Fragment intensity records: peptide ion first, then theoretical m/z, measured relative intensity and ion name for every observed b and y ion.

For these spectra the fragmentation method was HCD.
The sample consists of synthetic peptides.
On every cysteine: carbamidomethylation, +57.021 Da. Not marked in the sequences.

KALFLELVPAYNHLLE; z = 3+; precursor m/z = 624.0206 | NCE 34
815.5026(100) <b7>,
478.7455(89) <y8^2>,
702.4185(84) <b6>,
956.4836(64) <y8>,
914.5710(28) <b8>,
261.1445(22) <y2>,
148.0604(21) <y1>,
573.3759(18) <b5>,
511.2875(13) <y4>,
859.4308(12) <y7>,
460.2918(11) <b4>,
788.3937(11) <y6>,
625.3304(8) <y5>,
313.2234(7) <b3>,
351.7129(7) <b6^2>,
408.2549(2) <b7^2>,
748.9166(2) <b13^2>

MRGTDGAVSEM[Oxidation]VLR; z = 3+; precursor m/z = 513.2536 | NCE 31
689.3035(100) <b7>,
750.3815(58) <y6>,
534.3068(23) <y4>,
618.2664(19) <b6>,
788.3719(17) <b8>,
663.3494(16) <y5>,
175.1190(14) <y1>,
387.2714(12) <y3>,
561.2449(11) <b5>,
288.2030(10) <y2>,
375.6944(7) <y6^2>,
849.4499(6) <y7>,
345.1554(4) <b7^2>,
267.6570(3) <y4^2>,
425.2286(3) <y7^2>,
438.2056(3) <b9^2>,
332.1783(2) <y5^2>,
875.4040(2) <b9>,
288.1489(1) <b2>,
309.6368(1) <b6^2>,
446.2180(1) <b4>,
1004.4466(1) <b10>

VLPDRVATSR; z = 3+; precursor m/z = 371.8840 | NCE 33
451.2462(100) <y8^2>,
175.1190(28) <y1>,
345.2063(26) <y6^2>,
402.7198(16) <y7^2>,
533.3042(10) <y5>,
434.2358(9) <y4>,
507.7882(9) <y9^2>,
363.1987(6) <y3>,
213.1598(5) <b2>,
262.1510(2) <y2>,
470.2665(2) <b9^2>

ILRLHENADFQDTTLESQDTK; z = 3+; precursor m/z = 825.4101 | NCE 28
531.7881(100) <b9^2>,
1137.5270(39) <y10>,
707.3206(34) <y6>,
726.8651(34) <b12^2>,
578.2780(30) <y5>,
921.4524(27) <y8>,
1062.5691(27) <b9>,
605.3224(25) <b10^2>,
820.4047(24) <y7>,
669.3517(23) <b11^2>,
438.7561(21) <b7^2>,
474.2747(21) <b8^2>,
248.1605(20) <y2>,
633.4195(20) <b5>,
1022.5001(20) <y9>,
1265.5856(13) <y11>,
762.4621(11) <b6>,
1209.6375(11) <b10>,
777.3890(10) <b13^2>,
381.7347(8) <b6^2>,
147.1128(7) <y1>,
363.1874(7) <y3>,
383.2765(7) <b3>,
827.9128(7) <b14^2>,
947.5421(7) <b8>,
1412.6539(7) <y12>,
317.2134(6) <b5^2>,
496.3606(6) <b4>,
876.5050(4) <b7>,
1337.6960(4) <b11>,
1452.7230(4) <b12>,
1527.6809(4) <y13>,
491.2460(3) <y4>,
1114.0349(3) <b19^2>,
1598.7180(3) <y14>

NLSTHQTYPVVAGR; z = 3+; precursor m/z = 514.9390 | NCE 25
598.3671(100) <y6>,
658.3413(55) <y12^2>,
299.6872(47) <y6^2>,
402.2459(36) <y4>,
782.3792(19) <b7>,
945.4424(18) <b8>,
501.3144(15) <y5>,
228.1343(14) <b2>,
564.3015(10) <y10^2>,
303.1775(8) <y3>,
391.6932(6) <b7^2>,
761.4304(6) <y7>,
714.8834(5) <y13^2>,
862.4781(5) <y8>,
990.5367(5) <y9>,
473.2249(4) <b8^2>,
521.7513(4) <b9^2>,
232.1404(3) <y2>,
381.2189(3) <y7^2>,
681.3315(2) <b6>,
175.1190(1) <y1>,
1141.5636(1) <b10>

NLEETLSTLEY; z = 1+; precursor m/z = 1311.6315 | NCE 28
700.3512(100) <b6>,
587.2672(68) <b5>,
486.2195(47) <b4>,
787.3832(44) <b7>,
228.1343(35) <b2>,
357.1768(34) <b3>,
1001.5150(25) <b9>,
888.4309(24) <b8>,
725.3716(16) <y6>,
1130.5576(16) <b10>

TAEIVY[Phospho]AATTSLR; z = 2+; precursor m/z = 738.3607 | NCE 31
962.4343(100) <y8>,
1061.5027(55) <y9>,
302.1347(52) <b3>,
719.4046(31) <y7>,
173.0921(26) <b2>,
531.2550(19) <y9^2>,
1174.5868(19) <y10>,
648.3675(18) <y6>,
415.2187(14) <b4>,
577.3304(14) <y5>,
175.1190(10) <y1>,
476.2827(8) <y4>,
587.7970(8) <y10^2>,
375.2350(5) <y3>,
1303.6294(4) <y11>,
288.2030(1) <y2>